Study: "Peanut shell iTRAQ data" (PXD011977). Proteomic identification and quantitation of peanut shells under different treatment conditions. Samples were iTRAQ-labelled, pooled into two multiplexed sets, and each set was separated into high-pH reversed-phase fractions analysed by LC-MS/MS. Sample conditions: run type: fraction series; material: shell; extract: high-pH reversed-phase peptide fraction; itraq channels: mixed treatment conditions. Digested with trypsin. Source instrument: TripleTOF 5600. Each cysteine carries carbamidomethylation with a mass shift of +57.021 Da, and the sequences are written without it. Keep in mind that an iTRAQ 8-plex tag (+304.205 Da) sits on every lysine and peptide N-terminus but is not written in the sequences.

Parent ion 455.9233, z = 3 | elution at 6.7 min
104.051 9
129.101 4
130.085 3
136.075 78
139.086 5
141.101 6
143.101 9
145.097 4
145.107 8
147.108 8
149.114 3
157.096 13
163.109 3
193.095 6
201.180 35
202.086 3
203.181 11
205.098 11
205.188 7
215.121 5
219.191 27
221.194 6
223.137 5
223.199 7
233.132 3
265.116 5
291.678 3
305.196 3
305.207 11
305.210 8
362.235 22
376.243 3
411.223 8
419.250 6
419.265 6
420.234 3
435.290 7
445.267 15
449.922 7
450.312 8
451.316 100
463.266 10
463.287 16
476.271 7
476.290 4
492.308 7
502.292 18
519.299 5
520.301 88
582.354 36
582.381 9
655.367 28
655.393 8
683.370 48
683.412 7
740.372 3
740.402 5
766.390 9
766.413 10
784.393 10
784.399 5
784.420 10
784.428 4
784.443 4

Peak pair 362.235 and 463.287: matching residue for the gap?
It works out to 101.052, which fits threonine (T) (residue mass 101.048).

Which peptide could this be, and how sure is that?
GTGYTMK - 99%

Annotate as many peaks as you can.
104.051 [imm. M], 136.075 [imm. Y], 291.678 [y_2^2], 362.235 [b_1], 435.290 [a_2], 445.267 [b_2-H2O], 449.922 [parent-H2O^3], 451.316 [y_1], 463.287 [b_2], 492.308 [a_3], 502.292 [b_3-H2O], 520.301 [b_3], 582.354 [y_2], 683.370 [b_4], 683.412 [y_3], 766.413 [b_5-H2O], 784.420 [b_5]

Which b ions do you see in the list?
b1, b2, b3, b4 and b5.

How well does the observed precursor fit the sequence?
Compared with the calculated m/z (455.9267), the error amounts to -7.5 ppm.

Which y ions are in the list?
y1, y2 and y3.

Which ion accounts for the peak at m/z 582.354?
That peak, m/z 582.354, is y_2: the last 2 residues (MK), charge 1+.